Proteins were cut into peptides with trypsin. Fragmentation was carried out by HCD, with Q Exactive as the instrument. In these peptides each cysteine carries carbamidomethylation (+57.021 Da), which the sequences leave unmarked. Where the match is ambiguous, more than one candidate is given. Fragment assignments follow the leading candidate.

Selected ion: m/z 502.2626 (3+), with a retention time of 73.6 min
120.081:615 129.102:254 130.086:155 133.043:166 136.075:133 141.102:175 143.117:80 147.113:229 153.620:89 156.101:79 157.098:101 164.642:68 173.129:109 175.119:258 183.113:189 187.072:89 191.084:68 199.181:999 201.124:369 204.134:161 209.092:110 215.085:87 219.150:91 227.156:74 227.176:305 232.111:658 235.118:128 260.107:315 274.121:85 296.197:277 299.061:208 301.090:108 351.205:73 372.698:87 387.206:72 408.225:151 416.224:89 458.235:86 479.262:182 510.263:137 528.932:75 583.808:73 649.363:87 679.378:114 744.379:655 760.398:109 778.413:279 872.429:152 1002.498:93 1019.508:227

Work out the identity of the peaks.
120.081	immonium F
133.043	immonium C(cam)
175.119	y1+
199.181	a2+
227.176	b2+
372.698	y6++
387.206	b3+
510.263	y4+
744.379	y6+
872.429	y7+
1002.498	y8-NH3+
1019.508	y8+

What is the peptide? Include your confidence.
IICVFQPHTFSR
Confidence in the match: 0.99

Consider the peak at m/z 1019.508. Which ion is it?
The m/z 1019.508 peak is y8+, meaning the last 8 residues (FQPHTFSR), charge 1+.

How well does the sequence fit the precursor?
theoretical_mz=502.2625; error=+0.2 ppm.

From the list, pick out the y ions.
y1, y4, y6, y7 and y8.

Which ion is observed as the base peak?
You are looking at a2+ at m/z 199.181, which corresponds to the first 2 residues (II), charge 1+, minus CO.